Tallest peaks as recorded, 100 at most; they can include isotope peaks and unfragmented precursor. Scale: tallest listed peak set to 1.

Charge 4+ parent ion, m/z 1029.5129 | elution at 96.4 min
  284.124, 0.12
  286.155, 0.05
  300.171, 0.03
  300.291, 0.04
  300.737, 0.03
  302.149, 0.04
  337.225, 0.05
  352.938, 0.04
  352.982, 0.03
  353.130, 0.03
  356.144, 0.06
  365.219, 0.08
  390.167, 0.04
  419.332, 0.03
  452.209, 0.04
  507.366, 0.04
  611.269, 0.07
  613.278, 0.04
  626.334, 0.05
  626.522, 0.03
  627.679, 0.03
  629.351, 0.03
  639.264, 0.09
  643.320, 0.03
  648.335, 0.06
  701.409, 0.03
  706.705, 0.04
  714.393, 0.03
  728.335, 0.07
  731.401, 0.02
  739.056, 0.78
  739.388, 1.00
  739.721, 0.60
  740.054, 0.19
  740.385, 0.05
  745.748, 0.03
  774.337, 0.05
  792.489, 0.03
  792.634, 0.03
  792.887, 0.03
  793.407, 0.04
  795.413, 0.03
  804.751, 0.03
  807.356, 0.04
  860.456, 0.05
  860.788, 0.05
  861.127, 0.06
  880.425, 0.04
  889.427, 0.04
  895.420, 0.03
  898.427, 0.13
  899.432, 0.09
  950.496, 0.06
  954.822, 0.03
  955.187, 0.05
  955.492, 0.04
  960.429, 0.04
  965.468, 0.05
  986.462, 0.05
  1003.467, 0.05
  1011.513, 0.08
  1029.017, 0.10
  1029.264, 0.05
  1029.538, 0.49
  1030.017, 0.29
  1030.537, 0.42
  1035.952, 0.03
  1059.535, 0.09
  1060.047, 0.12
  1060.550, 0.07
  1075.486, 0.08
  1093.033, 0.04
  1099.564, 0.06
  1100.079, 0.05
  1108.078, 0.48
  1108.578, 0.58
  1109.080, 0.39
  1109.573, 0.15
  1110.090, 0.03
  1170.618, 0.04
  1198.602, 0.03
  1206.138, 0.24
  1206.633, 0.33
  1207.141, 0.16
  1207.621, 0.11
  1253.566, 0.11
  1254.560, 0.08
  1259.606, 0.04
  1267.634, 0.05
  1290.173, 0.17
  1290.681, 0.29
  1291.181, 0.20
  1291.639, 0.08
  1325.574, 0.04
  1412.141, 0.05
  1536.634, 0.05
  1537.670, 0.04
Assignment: VWLEDPASPEEPGEPAPVPPGFGAVYGEPDLVLEVSGRR (tentative)
Ions assigned:
DPA internal: 284.12
b(2): 286.16
WL internal: 300.17
PGF internal: 302.15
PEE internal: 356.14
PAPV internal: 365.22
PASPEE internal: 611.27
PEEPGE internal: 639.26
b(5): 643.32
y(20)+++: 706.71
y(21)+++: 739.06
y(21)+++ isotope: 739.39
y(21)+++ 2nd isotope: 739.72
y(21)+++ 3rd isotope: 740.05
y(14)++: 795.41
y(25)+++: 860.46
y(25)+++ isotope: 860.79
y(25)+++ 2nd isotope: 861.13
b(8)-H2O: 880.43
b(8): 898.43
b(8) isotope: 899.43
y(28)+++: 954.82
y(20)++: 1059.54
y(21)-NH3++: 1099.56
y(21)++: 1108.08
y(21)++ isotope: 1108.58
y(21)++ 2nd isotope: 1109.08
y(21)++ 3rd isotope: 1109.57
y(23)++: 1206.14
y(23)++ isotope: 1206.63
y(23)++ 2nd isotope: 1207.14
b(11): 1253.57
b(11) isotope: 1254.56
y(25)++: 1290.17
y(25)++ isotope: 1290.68
y(25)++ 2nd isotope: 1291.18

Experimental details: This one is from Homo sapiens. Sample details: strain: HEK293; material: cell lysate; extract: GFP-Trap affinity pull-down. The digestion used trypsin. The mass spectrometer used was Q Exactive HF-X, with HCD as the fragmentation method.